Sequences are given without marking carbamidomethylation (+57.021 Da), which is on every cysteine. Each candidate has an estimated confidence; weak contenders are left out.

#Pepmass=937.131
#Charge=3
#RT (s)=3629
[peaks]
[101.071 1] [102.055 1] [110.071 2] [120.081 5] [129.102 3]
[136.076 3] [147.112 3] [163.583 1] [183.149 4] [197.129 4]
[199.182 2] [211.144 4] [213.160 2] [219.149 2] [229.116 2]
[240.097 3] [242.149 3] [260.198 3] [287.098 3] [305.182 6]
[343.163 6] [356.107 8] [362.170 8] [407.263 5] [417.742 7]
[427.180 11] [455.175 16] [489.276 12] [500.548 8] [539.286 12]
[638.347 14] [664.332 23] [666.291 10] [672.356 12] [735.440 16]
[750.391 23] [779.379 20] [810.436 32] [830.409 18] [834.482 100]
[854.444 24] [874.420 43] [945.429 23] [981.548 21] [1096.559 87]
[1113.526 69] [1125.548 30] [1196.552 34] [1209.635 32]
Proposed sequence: VFDLLHEMGATEEQLDFPVVYASAK
Chance of being right: 90%
Modified residues: none; Theoretical neutral mass: 2808.3680 Da; Bonds covered: 11 of 24; Protein: Tr-type G domain-containing protein (PPAR00522_LOCUS1268, A0A7S0UNC2); Position in protein: 233-257; Neutral mass: 2808.371 Da
Peak labels: imm(Q) = 101.07; imm(E) = 102.06; imm(H) = 110.07; imm(F) = 120.08; y1-18 = 129.10; imm(Y) = 136.08; y1 = 147.11; internal PV = 197.13; a2 = 219.15; internal DL = 229.12; internal QL = 242.15; y3 = 305.18; b3 = 362.17; y8(2+) = 417.74; y5 = 539.29; y6 = 638.35; y8 = 834.48; b7 = 854.44; y9 = 981.55; y10 = 1096.56; b10 = 1113.53; y11 = 1209.64

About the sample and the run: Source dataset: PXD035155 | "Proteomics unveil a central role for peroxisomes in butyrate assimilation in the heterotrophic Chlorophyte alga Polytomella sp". The sample under study is from Polytomella sp. SAG 198.80. Sample conditions: strain: SAG 198.80; material: cells; medium: HAP medium with acetate (1 gC/L); time: exponential growth phase. Peptides were produced with trypsin as the protease. Instrument | Q Exactive HF.